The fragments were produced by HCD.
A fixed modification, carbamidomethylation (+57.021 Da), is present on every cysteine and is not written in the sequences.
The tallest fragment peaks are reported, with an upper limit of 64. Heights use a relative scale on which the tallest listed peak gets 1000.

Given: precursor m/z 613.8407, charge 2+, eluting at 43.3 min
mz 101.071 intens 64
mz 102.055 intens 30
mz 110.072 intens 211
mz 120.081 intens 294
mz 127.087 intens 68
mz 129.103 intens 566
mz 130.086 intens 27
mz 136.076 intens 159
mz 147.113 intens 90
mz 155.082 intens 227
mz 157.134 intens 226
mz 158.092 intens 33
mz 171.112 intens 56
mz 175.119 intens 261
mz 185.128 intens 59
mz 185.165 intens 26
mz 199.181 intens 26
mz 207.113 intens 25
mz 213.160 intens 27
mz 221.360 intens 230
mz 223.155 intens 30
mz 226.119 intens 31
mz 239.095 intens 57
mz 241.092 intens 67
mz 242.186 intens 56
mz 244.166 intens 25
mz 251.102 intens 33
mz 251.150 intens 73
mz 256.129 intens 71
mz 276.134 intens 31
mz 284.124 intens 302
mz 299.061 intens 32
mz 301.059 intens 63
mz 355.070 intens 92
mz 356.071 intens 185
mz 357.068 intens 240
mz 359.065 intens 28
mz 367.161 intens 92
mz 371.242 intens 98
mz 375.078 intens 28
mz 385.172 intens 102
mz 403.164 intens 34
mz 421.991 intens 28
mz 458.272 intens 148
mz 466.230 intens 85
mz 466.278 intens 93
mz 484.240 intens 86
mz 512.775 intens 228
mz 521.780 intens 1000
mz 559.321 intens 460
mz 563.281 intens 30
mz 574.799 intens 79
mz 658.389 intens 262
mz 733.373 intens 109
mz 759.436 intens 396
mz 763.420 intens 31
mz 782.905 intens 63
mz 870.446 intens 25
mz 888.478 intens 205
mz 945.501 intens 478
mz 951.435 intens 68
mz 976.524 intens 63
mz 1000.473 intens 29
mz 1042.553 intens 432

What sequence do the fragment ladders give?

The neutral mass calculated from the precursor m/z 613.8407 and charge 2+ is 1225.667 Da.

y series, reading in from the C-terminus, initial value water plus a proton (19.018):
y1 175.119: +156.101 = R
y3 371.242: +196.123 = a gap consistent with P + V
y4 458.272: +87.030 = S
y5 559.321: +101.049 = T
y6 658.389: +99.068 = V
y7 759.436: +101.047 = T
y8 888.478: +129.042 = E
y9 945.501: +57.023 = G
y10 1042.553: +97.052 = P
Interval from the last y ion to the full peptide (MH+): 184.12 = a gap consistent with A + L/I

Reading, N- to C-terminus: [gap 184.12]PGETVTS[gap 196.123]R (unresolved stretches are given as masses).

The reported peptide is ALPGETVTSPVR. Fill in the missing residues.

184.12 = AL (calculated 184.121)
196.123 = PV (calculated 196.121)
The peptide's calculated mass is 1225.667 Da.

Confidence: 99%
What each peak is: 102.055 imm(E) | 127.087 int PG-CO | 155.082 int PG | 157.134 a2 | 158.092 y1-NH3 | 175.119 y1 | 185.128 b2 | 284.124 int PGE | 371.242 y3 | 385.172 int PGET | 458.272 y4 | 484.240 int PGETV | 512.775 y10-H2O(2+) | 521.780 y10(2+) | 559.321 y5 | 658.389 y6 | 759.436 y7 | 888.478 y8 | 945.501 y9 | 1042.553 y10